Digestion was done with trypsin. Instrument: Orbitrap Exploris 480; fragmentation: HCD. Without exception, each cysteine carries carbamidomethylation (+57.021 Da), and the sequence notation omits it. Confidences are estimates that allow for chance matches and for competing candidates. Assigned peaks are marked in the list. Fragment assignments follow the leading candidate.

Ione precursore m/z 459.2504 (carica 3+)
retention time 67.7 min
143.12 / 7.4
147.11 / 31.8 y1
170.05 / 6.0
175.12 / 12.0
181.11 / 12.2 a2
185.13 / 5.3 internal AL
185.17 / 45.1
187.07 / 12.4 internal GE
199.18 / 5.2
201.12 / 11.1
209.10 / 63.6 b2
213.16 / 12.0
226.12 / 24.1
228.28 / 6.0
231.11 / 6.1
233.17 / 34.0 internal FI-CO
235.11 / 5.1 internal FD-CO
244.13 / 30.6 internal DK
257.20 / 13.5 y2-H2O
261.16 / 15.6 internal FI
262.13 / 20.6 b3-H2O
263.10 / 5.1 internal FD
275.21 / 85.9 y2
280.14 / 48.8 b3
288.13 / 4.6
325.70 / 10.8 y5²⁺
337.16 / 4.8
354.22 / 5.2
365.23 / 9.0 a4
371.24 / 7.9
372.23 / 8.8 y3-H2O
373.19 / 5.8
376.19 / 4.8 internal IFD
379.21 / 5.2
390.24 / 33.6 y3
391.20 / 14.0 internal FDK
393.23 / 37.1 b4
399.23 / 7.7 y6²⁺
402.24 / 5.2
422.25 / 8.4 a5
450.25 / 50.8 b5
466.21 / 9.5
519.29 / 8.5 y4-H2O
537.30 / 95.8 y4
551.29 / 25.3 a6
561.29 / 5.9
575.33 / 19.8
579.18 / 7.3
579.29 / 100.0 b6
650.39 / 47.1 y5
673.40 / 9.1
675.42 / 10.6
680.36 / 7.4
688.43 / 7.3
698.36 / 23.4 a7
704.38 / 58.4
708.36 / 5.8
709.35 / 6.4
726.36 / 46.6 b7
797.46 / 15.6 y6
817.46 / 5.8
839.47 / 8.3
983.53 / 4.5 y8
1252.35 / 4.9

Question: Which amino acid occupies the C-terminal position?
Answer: Lysine [K].

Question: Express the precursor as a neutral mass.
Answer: Take the m/z, subtract 1.00728, multiply what remains by 3, and you get 1374.729 Da.

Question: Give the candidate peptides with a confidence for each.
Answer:
#1 HAALGEFIFDKK: high

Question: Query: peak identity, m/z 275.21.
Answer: The signal at m/z 275.21 is annotated y2: the last 2 residues (KK), charge 1+.